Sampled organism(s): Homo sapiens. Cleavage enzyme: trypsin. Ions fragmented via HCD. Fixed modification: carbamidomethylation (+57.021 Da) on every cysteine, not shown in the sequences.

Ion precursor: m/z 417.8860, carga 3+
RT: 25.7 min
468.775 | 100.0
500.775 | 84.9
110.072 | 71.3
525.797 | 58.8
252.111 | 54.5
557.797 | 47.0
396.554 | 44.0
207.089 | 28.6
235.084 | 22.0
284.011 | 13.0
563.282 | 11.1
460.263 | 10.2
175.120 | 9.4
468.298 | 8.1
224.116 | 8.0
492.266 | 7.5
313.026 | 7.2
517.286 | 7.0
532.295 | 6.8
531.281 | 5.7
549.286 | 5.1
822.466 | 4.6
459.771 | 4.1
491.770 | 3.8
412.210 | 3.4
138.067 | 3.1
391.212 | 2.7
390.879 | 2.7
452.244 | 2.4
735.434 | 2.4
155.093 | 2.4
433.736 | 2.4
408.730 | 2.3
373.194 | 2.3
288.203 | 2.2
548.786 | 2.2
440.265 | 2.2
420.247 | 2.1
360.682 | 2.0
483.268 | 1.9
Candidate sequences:
- HNPSQRPM(ox)LR [very high]
Formula: C51H86N20O15S
Calculated mass: 1250.6302 Da
Share of listed intensity explained: 83%
Protein match: Aurora kinase A (AURKA, O14965)
Residues: 366-375
Fragment annotation: y_1 +R 175.120, y_2 +L 288.203, y_4 +PM(ox) 532.295, y_6(2+) +QR 408.730, y_7(2+) +S 452.244, y_8(2+) +P 500.775, y_9(2+) +N 557.797, b_2 +HN 252.111, b_6(2+) 360.682, y_4-64 468.298, y_7-64(2+) 420.247, y_8-64(2+) 468.775, y_8-18(2+) 491.770, y_8-17(2+) 492.266, y_9-64(2+) 525.797, y_9-18(2+) 548.786, y_9-17(2+) 549.286, b_2-17 235.084, a_2 224.116, precursor-64(3+) 396.554, precursor-17(3+) 412.210, Imm-H 110.072